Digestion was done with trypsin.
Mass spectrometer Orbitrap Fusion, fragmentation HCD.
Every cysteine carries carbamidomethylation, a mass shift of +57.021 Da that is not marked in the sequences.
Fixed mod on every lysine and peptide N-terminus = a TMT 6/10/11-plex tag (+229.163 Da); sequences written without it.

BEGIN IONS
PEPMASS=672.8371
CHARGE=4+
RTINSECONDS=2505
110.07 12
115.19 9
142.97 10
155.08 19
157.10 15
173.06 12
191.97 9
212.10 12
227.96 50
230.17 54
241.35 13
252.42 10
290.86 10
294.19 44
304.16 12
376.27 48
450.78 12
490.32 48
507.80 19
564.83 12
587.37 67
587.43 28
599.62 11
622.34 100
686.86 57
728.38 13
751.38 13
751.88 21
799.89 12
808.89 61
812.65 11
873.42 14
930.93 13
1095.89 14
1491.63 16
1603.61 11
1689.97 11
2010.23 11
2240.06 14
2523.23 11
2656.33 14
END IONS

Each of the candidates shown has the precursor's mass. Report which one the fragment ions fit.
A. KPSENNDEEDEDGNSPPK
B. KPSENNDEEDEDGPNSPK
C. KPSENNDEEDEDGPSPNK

Candidate C, KPSENNDEEDEDGPSPNK. b and y ions matched in the spectrum: 11 for A, 11 for B and 14 for C.

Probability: 99%
Ion assignments: {"internal-GP": 155.08, "internal-DG": 173.06, "internal-PN": 212.10, "whole tag": 230.17, "y3++": 294.19, "y1+": 376.27, "b4++": 450.78, "y2+": 490.32, "b5++": 507.80, "b6++": 564.83, "y3+": 587.37, "b1+": 587.43, "b7++": 622.34, "b8++": 686.86, "b9++": 751.38, "b9++ 13C": 751.88, "b10-H2O++": 799.89, "b10++": 808.89, "b11++": 873.42, "b12++": 930.93}